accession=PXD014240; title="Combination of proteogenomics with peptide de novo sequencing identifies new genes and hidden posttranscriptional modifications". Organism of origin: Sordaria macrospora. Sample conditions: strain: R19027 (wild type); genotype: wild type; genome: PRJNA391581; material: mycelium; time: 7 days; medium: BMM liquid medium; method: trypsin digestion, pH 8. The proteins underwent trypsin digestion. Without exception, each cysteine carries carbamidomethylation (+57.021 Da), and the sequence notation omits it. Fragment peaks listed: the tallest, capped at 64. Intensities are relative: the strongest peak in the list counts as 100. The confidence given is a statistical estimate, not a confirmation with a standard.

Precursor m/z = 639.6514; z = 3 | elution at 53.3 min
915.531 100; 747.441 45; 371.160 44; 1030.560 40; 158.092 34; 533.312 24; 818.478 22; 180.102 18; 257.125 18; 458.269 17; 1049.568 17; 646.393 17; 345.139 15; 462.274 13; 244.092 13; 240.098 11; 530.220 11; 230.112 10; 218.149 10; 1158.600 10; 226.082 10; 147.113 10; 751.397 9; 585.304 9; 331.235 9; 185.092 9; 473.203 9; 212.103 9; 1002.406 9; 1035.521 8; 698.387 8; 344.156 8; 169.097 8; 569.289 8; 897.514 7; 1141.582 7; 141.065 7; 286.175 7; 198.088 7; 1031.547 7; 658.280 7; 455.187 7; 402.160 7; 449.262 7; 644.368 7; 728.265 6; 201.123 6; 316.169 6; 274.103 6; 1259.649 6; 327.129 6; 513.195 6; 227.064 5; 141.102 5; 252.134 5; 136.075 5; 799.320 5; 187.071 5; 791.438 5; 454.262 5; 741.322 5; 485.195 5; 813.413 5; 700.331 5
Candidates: {"NAASGEQTQDPATLAMLAK": 0.99}
Mods: none | Elemental formula: C79H133N23O30S | Calculated mass: 1915.9309 Da | Intensity explained: 71% | Protein match: Uncharacterized protein (SMACR_02079, A0A8S8ZK81) | Position in protein: 154-172 | Taxon: Sordaria macrospora | Residues whose order the peaks leave open: N1-A3, G5-E6, T8-Q9
Assignments:
- 141.102: internal PA-28
- 147.113: y1
- 158.092: a2
- 169.097: internal PA
- 187.071: internal GE
- 201.123: y2-17
- 212.103: internal QT-18
- 218.149: y2
- 230.112: internal QT
- 240.098: b3-17
- 244.092: internal QD
- 257.125: b3
- 274.103: internal SGE
- 286.175: internal ATL
- 316.169: internal LAM
- 327.129: b4-17
- 331.235: y3
- 344.156: b4
- 345.139: internal TQD
- 402.160: internal SGEQ
- 449.262: y9-18^2+
- 454.262: internal PATLA
- 458.269: y9^2+
- 462.274: y4
- 513.195: b6-17
- 530.220: b6
- 533.312: y5
- 585.304: internal PATLAM
- 646.393: y6
- 658.280: b7
- 741.322: b8-18
- 747.441: y7
- 818.478: y8
- 897.514: y9-18
- 915.531: y9
- 1002.406: b10
- 1030.560: y10
- 1141.582: y11-17
- 1259.649: y12